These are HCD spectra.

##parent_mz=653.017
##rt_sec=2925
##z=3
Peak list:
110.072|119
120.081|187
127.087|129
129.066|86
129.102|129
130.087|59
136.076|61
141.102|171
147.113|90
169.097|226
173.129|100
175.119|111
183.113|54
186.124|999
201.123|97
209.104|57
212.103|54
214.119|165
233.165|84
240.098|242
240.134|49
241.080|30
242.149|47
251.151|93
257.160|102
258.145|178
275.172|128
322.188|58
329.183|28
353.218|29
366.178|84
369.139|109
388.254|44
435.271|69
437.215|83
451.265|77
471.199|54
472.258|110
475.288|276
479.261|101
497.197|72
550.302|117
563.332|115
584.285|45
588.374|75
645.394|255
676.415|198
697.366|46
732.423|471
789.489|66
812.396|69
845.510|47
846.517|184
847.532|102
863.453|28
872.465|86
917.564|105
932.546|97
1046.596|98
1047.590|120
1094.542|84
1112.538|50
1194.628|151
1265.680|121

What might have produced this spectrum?
NVLDLHAFDSLSGISLQK (very strong, 99%)

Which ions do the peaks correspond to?
mz,ion
110.07,imm. H
120.08,imm. F
129.10,y1-H2O
130.09,y1-NH3
147.11,y1
173.13,int SL-CO
183.11,int SL-H2O
186.12,a2
201.12,int SL
209.10,int HA
214.12,b2
242.15,int LQ
251.15,int LH
257.16,y2-H2O
258.15,y2-NH3
275.17,y2
322.19,int LHA
329.18,int SLQ
366.18,int DLH
388.25,y3
437.22,int DLHA
471.20,int HAFD
475.29,y4
479.26,int LDLH
588.37,y5
645.39,y6
732.42,y7
845.51,y8
863.45,y16-H2O 2+
872.47,y16 2+
932.55,y9
1094.54,b10-H2O
1112.54,b10
1194.63,y11
1265.68,y12

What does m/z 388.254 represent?
Peak m/z 388.254 -> y3: the last 3 residues (LQK), charge 1+.